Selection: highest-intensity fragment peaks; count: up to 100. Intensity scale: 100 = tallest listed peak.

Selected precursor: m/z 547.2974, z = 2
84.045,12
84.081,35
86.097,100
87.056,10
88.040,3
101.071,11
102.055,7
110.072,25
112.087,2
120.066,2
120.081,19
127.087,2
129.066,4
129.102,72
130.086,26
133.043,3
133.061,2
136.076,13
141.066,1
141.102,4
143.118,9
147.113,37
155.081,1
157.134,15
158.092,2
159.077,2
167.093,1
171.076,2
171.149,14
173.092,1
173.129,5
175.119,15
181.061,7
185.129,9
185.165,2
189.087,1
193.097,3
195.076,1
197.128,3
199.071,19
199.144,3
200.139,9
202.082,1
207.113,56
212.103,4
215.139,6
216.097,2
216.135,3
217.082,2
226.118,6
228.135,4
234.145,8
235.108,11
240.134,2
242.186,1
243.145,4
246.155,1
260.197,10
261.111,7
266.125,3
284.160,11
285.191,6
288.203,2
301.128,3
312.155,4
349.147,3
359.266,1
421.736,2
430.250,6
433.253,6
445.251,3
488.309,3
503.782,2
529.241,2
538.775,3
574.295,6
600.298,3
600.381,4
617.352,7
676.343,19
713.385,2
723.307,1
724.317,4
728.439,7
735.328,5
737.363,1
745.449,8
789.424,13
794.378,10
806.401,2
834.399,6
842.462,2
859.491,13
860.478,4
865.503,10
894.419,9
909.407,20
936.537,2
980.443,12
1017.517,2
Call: SFNKEEVLK
P(correct): 0.99
Also possible: nothing close
PTMs: none; Bond coverage: 8 of 8; From protein: T-cell-specific guanine nucleotide triphosphate-binding protein 1 (Tgtp1, Q62293); Protein positions: 186-194; Protein's organism: Mus musculus; Precursor neutral mass: 1092.580 Da; Order not shown by the fragments: none
Fragment annotation: 147.113 = y(1), 260.197 = y(2), 359.266 = y(3), 488.309 = y(4), 617.352 = y(5), 745.449 = y(6), 859.491 = y(7), 430.250 = y(7)++, 503.782 = y(8)++, 235.108 = b(2), 349.147 = b(3), 735.328 = b(6), 834.399 = b(7), 129.102 = y(1)-H2O, 130.086 = y(1)-NH3, 242.186 = y(2)-H2O, 842.462 = y(7)-NH3, 421.736 = y(7)-NH3++, 207.113 = a(2), 806.401 = a(7), 84.045 = imm. E-H2O, 84.081 = imm. K-NH3, 86.097 = imm. L/I, 87.056 = imm. N, 102.055 = imm. E, 120.081 = imm. F

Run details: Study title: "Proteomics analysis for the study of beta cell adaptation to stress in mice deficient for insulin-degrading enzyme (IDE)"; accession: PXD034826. Derived from Mus musculus. Sample conditions: strain: NOD; material: pancreatic islets. The sample was digested using trypsin. Acquired on timsTOF. The peak lists were processed by MaxQuant, which moves fragments of known charge to their 1+ m/z.